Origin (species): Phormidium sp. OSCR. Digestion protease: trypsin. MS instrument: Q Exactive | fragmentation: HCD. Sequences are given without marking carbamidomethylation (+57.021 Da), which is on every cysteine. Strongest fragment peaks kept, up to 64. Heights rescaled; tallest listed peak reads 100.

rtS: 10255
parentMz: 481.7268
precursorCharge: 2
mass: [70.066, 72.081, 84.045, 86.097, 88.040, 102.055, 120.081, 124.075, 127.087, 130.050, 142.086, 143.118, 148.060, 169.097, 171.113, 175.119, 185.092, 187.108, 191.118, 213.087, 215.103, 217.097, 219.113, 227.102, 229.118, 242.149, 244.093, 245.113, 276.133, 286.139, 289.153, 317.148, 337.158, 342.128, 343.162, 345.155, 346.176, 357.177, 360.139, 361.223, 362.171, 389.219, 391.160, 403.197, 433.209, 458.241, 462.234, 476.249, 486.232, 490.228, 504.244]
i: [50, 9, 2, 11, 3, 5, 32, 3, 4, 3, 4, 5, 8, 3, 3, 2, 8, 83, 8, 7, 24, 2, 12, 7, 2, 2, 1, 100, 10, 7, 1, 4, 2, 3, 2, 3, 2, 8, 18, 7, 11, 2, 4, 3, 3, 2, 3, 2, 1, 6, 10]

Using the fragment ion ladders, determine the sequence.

The precursor is at m/z 481.7268, its charge is 2+, and its neutral mass is 961.439 Da.

Here is the y series, read from the C-terminus and starting from water plus a proton (19.018):
y1 148.060: +129.042 = E
y2 245.113: +97.053 = P
y3 360.139: +115.026 = D
Beyond the last y ion, up to the whole peptide (MH+): 602.31 = residues not identified by this step

b series, N-terminal residue first, counted from a proton (1.007):
b2 215.103: +214.096 = perhaps D + V (order unknown)
b3 362.171: +147.068 = F
b4 433.209: +71.038 = A
b5 490.228: +57.019 = G

Given the precursor mass, the b ion at 490.228 and the y ion at 360.139 break bonds that are 113.09 apart: L/I

Putting the steps together: <214.096>FAGLDPE. This is not a full sequence. Mass does not tell L from I, so L stands for either.

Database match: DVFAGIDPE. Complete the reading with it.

- DV: calculated 214.095, observed 214.096
The peptide's calculated mass is 961.439 Da.

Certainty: 99%
Ions assigned: 148.060 y1+; 245.113 y2+; 360.139 y3+; 215.103 b2+; 362.171 b3+; 433.209 b4+; 490.228 b5+; 130.050 y1-H2O+; 227.102 y2-H2O+; 342.128 y3-H2O+; 88.040 a1+; 187.108 a2+; 462.234 a5+; 143.118 int GI-CO; 171.113 int GI; 185.092 int DP-CO; 191.118 int FA-CO; 213.087 int DP; 219.113 int FA; 229.118 int ID; 242.149 int AGI; 276.133 int FAG; 286.139 int GID; 357.177 int AGID; 389.219 int FAGI; 70.066 Imm-P; 72.081 Imm-V; 84.045 Imm-E-H2O; 86.097 Imm-L/I; 102.055 Imm-E; 120.081 Imm-F